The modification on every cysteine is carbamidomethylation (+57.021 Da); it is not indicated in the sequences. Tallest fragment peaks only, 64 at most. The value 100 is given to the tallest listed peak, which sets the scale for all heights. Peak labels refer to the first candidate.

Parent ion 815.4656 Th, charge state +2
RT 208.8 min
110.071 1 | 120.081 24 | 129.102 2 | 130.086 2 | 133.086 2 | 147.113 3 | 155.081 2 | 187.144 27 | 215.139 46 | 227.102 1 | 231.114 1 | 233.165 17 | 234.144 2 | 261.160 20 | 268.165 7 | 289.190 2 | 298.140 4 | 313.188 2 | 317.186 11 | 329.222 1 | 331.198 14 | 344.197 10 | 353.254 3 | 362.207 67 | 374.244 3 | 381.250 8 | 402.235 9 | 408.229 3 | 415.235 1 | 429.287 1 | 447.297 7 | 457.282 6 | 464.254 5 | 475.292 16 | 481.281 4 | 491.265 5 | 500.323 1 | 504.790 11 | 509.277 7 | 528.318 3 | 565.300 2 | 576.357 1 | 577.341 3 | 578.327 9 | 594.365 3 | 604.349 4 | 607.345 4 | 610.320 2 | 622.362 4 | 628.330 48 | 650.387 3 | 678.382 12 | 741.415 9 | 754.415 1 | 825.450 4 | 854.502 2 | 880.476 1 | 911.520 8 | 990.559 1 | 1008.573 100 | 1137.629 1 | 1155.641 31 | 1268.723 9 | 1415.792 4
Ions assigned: immonium F at 120.081 | y1-H2O at 129.102 | y1-NH3 at 130.086 | y1 at 147.113 | internal PG at 155.081 | a2 at 187.144 | b2 at 215.139 | internal PE at 227.102 | internal LF-CO at 233.165 | y2 at 234.144 | internal LF at 261.160 | internal PGL at 268.165 | internal PEA at 298.140 | y3-H2O at 313.188 | y3 at 331.198 | b3-H2O at 344.197 | b3 at 362.207 | internal LFI at 374.244 | internal PGLL at 381.250 | y4 at 402.235 | internal FIF at 408.229 | internal IFPG at 415.235 | a4 at 447.297 | b4-H2O at 457.282 | b4 at 475.292 | y10++ at 504.790 | y11++ at 578.327 | a5 at 594.365 | b5-H2O at 604.349 | internal PGLLPE at 607.345 | y6-H2O at 610.320 | b5 at 622.362 | y6 at 628.330 | y7 at 741.415 | y8 at 854.502 | y9 at 911.520 | y10-H2O at 990.559 | y10 at 1008.573 | y11-H2O at 1137.629 | y11 at 1155.641 | y12 at 1268.723 | y13 at 1415.792
Best candidate: TLFIFPGLLPEAPSK (0.99)
Modified residues: none | Elemental formula: C80H124N16O20 | Mass error: -0.7 ppm | Protein's organism: Homo sapiens | Measured neutral mass: 1628.917 Da | Residues the ladder does not order: T1-L2, P10-E11

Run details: Taxon: Homo sapiens. The sample: method: Q Exactive, LC-MS/MS. The digest was prepared with trypsin. The spectra were recorded with HCD fragmentation.